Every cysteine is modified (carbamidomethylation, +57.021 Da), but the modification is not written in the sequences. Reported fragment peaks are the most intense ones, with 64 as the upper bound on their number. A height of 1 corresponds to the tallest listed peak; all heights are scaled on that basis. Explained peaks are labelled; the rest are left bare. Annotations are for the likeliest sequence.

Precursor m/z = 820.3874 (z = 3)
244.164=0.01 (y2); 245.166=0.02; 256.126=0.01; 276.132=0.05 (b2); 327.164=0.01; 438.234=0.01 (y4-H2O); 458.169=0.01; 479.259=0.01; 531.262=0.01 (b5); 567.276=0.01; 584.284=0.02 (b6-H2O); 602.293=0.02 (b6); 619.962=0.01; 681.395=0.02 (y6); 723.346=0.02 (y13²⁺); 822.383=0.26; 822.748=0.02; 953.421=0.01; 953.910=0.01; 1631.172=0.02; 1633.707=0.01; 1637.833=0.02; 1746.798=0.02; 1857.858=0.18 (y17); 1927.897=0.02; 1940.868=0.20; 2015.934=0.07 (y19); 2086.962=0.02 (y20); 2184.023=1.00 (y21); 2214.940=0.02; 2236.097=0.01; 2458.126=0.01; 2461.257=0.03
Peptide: FQPASAPAEDCISSSTEPKPDPK - highly likely, 90%
Modifications: only the fixed ones | Bond coverage: 8 of 22 | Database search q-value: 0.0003 | Precursor neutral mass: 2458.140 Da

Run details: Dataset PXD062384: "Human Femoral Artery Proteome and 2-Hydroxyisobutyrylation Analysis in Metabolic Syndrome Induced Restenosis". The sample was prepared from Homo sapiens. Cleavage enzyme: trypsin. Measurements were performed with timsTOF Pro as the instrument. Fragments with a clear isotope pattern were recalculated as singly charged ions.